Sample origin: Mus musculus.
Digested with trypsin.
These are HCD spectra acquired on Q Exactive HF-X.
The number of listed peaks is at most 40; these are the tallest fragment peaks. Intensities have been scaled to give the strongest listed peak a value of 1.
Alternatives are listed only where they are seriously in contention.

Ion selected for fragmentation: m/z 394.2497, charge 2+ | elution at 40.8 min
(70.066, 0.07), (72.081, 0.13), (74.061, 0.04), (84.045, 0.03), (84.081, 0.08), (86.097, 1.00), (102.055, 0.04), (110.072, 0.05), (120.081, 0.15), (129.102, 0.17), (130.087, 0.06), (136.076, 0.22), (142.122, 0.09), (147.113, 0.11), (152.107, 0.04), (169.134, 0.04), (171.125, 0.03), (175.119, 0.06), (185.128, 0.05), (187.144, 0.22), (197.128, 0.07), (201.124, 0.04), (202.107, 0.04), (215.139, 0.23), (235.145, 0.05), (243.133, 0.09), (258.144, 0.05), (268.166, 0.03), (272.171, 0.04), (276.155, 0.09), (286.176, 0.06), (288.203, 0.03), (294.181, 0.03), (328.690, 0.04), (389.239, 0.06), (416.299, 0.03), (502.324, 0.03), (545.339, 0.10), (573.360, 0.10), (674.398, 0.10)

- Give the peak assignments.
  147.113 -> y1 +K, 276.155 -> y2 +E, 389.239 -> y3 +L, 502.324 -> y4 +L, 573.360 -> y5 +A, 215.139 -> b2 +LT, 286.176 -> b3 +A, 129.102 -> y1-H2O, 130.087 -> y1-NH3, 258.144 -> y2-H2O, 197.128 -> b2-H2O, 268.166 -> b3-H2O, 187.144 -> a2, 185.128 -> int. AL, 243.133 -> int. LE, 74.061 -> T immonium, 84.045 -> E-H2O immonium, 84.081 -> K-NH3 immonium, 86.097 -> L/I immonium, 102.055 -> E immonium

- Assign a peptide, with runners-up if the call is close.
  LTALLEK
Certainty: 99%
Runners-up: none

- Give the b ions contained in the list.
  b2 and b3.

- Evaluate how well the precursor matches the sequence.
  With a calculated m/z of 394.2498, the error comes to -0.3 ppm.